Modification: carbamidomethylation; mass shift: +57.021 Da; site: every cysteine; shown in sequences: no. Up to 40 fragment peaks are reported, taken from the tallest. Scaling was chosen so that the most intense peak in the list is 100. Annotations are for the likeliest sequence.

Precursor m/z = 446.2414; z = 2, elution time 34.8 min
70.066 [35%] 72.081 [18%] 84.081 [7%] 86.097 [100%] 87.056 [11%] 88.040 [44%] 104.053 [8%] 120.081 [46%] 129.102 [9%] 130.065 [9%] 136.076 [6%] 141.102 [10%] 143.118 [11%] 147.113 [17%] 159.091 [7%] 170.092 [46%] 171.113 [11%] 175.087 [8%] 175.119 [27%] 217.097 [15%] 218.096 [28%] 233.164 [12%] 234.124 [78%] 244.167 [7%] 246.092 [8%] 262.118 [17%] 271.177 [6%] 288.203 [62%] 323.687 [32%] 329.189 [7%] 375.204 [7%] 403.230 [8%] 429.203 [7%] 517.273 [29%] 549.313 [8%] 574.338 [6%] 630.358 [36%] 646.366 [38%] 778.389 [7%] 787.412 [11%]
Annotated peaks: imm. L/I 86.097 | a1 87.056 | imm. D 88.040 | imm. F 120.081 | y1 175.119 | a2 234.124 | b2 262.118 | y2-NH3 271.177 | y2 288.203 | b3 375.204 | y3 403.230 | y4 517.273 | y5 630.358
Best match: NFLNDIR (90%)
Precursor mass error: +8.1 ppm
Intensity explained: 55%
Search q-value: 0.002
Source protein: Phosphotransferase (PSYICH_LOCUS6311, A0A9P0GD33)
Observed mass: 890.468 Da
Order not fixed by the main ion series: N1-F2

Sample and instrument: This sample is of Psylliodes chrysocephalus origin. The proteins had been digested by trypsin. Which instrument and fragmentation? Q Exactive and HCD.